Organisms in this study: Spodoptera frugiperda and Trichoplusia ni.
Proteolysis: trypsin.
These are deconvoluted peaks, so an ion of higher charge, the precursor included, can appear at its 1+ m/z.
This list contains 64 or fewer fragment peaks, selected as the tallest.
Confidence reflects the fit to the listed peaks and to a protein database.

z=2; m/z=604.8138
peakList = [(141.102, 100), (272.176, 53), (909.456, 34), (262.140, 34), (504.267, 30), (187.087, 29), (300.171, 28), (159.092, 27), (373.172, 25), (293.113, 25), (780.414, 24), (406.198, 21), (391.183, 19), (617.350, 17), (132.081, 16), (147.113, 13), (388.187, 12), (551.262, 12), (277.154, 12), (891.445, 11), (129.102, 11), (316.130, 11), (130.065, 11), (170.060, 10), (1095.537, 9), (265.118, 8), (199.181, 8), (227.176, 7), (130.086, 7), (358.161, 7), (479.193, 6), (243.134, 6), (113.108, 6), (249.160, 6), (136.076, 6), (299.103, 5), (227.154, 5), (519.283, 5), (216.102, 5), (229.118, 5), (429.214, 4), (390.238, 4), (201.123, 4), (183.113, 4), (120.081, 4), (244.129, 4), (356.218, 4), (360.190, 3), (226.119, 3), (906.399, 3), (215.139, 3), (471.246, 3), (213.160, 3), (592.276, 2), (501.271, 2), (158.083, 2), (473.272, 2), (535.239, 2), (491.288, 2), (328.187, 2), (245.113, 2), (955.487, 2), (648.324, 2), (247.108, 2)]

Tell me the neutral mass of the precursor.
It comes to 1207.613 Da, via (m/z − 1.00728) × 2.

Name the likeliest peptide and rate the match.
  LWEYLLEDK (prob. 99%)

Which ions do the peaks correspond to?
147.113 = y1, 262.140 = y2, 391.183 = y3, 504.267 = y4, 617.350 = y5, 780.414 = y6, 909.456 = y7, 1095.537 = y8, 300.171 = b2, 429.214 = b3, 592.276 = b4, 129.102 = y1-H2O, 130.086 = y1-NH3, 244.129 = y2-H2O, 245.113 = y2-NH3, 373.172 = y3-H2O, 891.445 = y7-H2O, 272.176 = a2, 199.181 = LL-CO internal, 215.139 = LE-CO internal, 227.176 = LL internal, 243.134 = LE internal, 249.160 = YL-CO internal, 265.118 = EY-CO internal, 277.154 = YL internal, 293.113 = EY internal, 316.130 = WE internal, 356.218 = LLE internal, 358.161 = LED internal, 388.187 = EYL-H2O internal, 390.238 = YLL internal, 406.198 = EYL internal, 471.246 = LLED internal, 479.193 = WEY internal, 519.283 = EYLL internal, 136.076 = imm. Y, 159.092 = imm. W